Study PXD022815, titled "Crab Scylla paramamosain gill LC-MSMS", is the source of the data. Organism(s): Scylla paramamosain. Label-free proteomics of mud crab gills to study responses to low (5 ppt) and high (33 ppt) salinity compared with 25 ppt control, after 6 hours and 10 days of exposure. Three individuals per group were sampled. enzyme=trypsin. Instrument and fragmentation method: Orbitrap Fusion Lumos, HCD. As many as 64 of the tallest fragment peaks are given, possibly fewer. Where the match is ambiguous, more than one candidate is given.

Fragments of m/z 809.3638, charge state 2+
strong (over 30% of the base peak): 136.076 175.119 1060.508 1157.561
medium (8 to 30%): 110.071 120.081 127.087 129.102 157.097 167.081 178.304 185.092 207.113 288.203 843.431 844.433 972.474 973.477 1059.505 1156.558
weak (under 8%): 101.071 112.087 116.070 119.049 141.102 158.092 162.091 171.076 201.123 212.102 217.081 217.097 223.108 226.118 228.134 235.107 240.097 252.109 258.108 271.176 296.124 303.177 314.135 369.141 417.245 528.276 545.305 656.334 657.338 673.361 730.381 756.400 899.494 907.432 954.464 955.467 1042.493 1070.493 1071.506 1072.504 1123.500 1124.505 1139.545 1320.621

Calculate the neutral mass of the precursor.
Applying (m/z − 1.00728) × 2 yields 1616.713 Da.

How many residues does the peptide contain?
A total of 13 residues.

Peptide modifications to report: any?
Yes, oxidation on M8.

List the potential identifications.
FSYPSESM[Oxidation]QQELR (prob. 0.99)

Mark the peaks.
101.071 imm Q | 112.087 imm R-NH3 | 120.081 imm F | 136.076 imm Y | 158.092 y(1)-NH3 | 175.119 y(1) | 207.113 a(2) | 217.097 b(2)-H2O | 235.107 b(2) | 271.176 y(2)-NH3 | 288.203 y(2) | 296.124 int PSE-H2O | 314.135 int PSE | 417.245 y(3) | 528.276 y(4)-NH3 | 545.305 y(4) | 656.334 y(5)-NH3 | 673.361 y(5) | 756.400 y(6)-CH4SO | 843.431 y(7)-CH4SO | 907.432 y(7) | 972.474 y(8)-CH4SO | 973.477 y(8)-CH4SO iso1 | 1059.505 y(9)-CH4SO | 1123.500 y(9) | 1156.558 y(10)-CH4SO